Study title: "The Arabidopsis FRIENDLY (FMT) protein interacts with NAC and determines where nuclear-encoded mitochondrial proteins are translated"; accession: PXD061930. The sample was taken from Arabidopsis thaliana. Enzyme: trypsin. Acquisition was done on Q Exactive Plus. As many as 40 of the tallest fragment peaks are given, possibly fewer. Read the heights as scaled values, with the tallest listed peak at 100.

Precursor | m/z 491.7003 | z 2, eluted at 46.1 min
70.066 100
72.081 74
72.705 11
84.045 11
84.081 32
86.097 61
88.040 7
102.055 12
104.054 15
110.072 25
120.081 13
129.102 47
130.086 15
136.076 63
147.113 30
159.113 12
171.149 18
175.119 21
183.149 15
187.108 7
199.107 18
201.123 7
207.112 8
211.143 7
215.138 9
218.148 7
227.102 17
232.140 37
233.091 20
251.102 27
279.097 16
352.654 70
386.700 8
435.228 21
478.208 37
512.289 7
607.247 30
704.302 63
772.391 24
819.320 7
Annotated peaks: 175.119 y1; 232.140 y2; 478.208 y4; 607.247 y5; 704.302 y6; 352.654 y6++; 819.320 y7; 279.097 b2; 251.102 a2; 199.107 int. PE-CO; 227.102 int. PE; 70.066 immonium P; 84.045 immonium E-H2O; 88.040 immonium D; 102.055 immonium E; 104.054 immonium M; 136.076 immonium Y
Proposed sequence: YDPEMDGR - 99%
Modified residues: none | Elemental formula: C40H59N11O16S | Calculated mass: 981.3862 Da | Precursor mass error: -0.2 ppm | Share of listed intensity explained: 54% | Bonds covered: 6 of 7 | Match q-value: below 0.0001